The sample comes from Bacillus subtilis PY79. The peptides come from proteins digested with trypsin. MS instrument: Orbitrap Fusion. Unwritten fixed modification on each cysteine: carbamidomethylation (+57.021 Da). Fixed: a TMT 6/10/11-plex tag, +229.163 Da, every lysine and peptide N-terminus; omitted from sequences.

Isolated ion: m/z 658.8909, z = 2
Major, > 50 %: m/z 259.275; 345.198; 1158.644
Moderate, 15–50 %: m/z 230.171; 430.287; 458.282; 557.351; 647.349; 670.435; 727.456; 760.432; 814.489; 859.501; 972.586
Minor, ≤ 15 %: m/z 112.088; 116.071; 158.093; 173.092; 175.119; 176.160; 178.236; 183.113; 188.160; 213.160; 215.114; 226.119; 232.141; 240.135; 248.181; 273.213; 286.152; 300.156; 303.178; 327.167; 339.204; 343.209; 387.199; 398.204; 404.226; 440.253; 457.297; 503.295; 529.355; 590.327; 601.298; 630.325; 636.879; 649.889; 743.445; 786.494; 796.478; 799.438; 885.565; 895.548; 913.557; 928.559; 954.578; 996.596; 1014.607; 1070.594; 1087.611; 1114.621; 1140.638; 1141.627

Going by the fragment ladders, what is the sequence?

Precursor m/z 658.8909 at 2+ works out to 1315.767 Da neutral mass.

We read the y series from the C-terminus, starting from water plus a proton (19.018):
y1 175.119: +156.101 = R
y2 232.141: +57.022 = G
y3 303.178: +71.037 = A
y4 404.226: +101.048 = T
y5 503.295: +99.069 = V
y6 590.327: +87.032 = S
y7 647.349: +57.022 = G
y8 760.432: +113.083 = L/I
y9 859.501: +99.069 = V
y10 972.586: +113.085 = L/I
From the final y ion to the full peptide (MH+): 344.19 = D with the terminal +229.16

b series, reading in from the N-terminus, initial value a proton (1.007):
b1 345.198: +344.191 = D with the terminal +229.16
b2 458.282: +113.084 = L/I
b3 557.351: +99.069 = V
b4 670.435: +113.084 = L/I
b5 727.456: +57.021 = G
b6 814.489: +87.033 = S
b7 913.557: +99.068 = V
b8 1014.607: +101.050 = T
Whole peptide (MH+, less water) minus the last b ion: 284.16 = a gap that may be Q + R (this step gives no order)

Matched to DIVIGSVTAGR, 1315.766 Da calc. Caveat: nothing in these steps tells L from I.

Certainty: 99%
Matched peaks: 112.088 [imm. R-NH3] | 158.093 [y1-NH3] | 173.092 [int. TA] | 175.119 [y1] | 213.160 [int. IV] | 215.114 [y2-NH3] | 230.171 [cleaved tag] | 232.141 [y2] | 286.152 [y3-NH3] | 303.178 [y3] | 345.198 [b1] | 387.199 [y4-NH3] | 404.226 [y4] | 430.287 [a2] | 458.282 [b2] | 503.295 [y5] | 529.355 [a3] | 557.351 [b3] | 590.327 [y6] | 630.325 [y7-NH3] | 647.349 [y7] | 649.889 [p-H2O^2] | 670.435 [b4] | 727.456 [b5] | 760.432 [y8] | 786.494 [a6] | 796.478 [b6-H2O] | 814.489 [b6] | 859.501 [y9] | 885.565 [a7] | 895.548 [b7-H2O] | 913.557 [b7] | 954.578 [y10-H2O] | 972.586 [y10] | 996.596 [b8-H2O] | 1014.607 [b8]